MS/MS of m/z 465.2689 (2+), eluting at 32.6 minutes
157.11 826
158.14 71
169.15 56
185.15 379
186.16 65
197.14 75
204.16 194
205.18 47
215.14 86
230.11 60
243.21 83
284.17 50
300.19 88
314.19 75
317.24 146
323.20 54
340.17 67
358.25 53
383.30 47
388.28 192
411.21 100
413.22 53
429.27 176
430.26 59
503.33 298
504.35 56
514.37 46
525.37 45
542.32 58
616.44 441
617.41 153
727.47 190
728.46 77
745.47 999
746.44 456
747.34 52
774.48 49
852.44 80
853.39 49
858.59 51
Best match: ALEIDALGK (prob. 99%)
PTMs: none | Formula: C41H72N10O14 | Mass error: +0.3 ppm
Annotated peaks: 204.16 y2; 317.24 y3; 388.28 y4; 503.33 y5; 616.44 y6; 745.47 y7; 858.59 y8; 185.15 b2; 314.19 b3; 542.32 b5; 300.19 y3-NH3; 243.21 y5-H2O^2; 727.47 y7-H2O; 157.11 a2; 514.37 a5; 504.35 y5 iso1; 617.41 y6 iso1; 746.44 y7 iso1

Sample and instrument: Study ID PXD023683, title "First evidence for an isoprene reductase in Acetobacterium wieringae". Cleavage enzyme: trypsin. Fragmentation: HCD; instrument: Orbitrap Fusion Lumos. The fragment scans are low resolution (about ±0.5 m/z).